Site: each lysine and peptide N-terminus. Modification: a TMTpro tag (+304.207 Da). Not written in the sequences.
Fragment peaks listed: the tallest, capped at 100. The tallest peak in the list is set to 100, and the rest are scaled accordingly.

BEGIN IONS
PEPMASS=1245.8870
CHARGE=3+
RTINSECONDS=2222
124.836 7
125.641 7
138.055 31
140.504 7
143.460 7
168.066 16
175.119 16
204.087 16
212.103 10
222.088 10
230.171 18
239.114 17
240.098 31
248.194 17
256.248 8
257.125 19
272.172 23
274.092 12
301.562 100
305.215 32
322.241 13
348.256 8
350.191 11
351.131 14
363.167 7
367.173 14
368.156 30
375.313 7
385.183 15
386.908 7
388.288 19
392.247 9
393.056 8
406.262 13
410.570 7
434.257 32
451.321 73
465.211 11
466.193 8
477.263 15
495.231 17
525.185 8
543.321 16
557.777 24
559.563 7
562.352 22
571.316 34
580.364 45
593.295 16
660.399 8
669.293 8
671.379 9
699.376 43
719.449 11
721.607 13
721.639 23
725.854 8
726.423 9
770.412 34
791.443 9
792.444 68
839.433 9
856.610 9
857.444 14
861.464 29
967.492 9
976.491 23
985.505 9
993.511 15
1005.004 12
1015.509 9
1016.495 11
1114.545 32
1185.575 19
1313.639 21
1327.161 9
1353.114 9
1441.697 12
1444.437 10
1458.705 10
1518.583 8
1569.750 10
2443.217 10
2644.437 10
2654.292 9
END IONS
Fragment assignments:
451.321,y1
580.364,y2
792.444,y4
434.257,b1
571.316,b2
699.376,b3
350.191,b3 2+
770.412,b4
857.444,b5
985.505,b6
1114.545,b7
557.777,b7 2+
1185.575,b8
593.295,b8 2+
1313.639,b9
1441.697,b10
1569.750,b11
562.352,y2-H2O
861.464,y5-H3PO4
976.491,y6-H3PO4
839.433,b5-H2O
967.492,b6-H2O
406.262,a1
543.321,a2
671.379,a3
257.125,int(QQ)
385.183,int(QQQ)
305.215,intact tag
Likeliest peptide: EHQASQEAQQQQQQQGLS(+79.97)DQDS(+79.97)PDEK [secure]
Chemical formula: C133[13C]14H235N41[15N]4O64P2 | Precursor error: +1.3 ppm | Bond coverage: 14 of 25 | Organism: Mus musculus | Measured neutral mass: 3734.639 Da | Order not fixed by the main ion series: Q12-S22, P23-D24

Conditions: Species: Mus musculus. Sample conditions: material: brain. The proteins were cleaved with trypsin. Instrument: Q Exactive HF; fragmentation: HCD.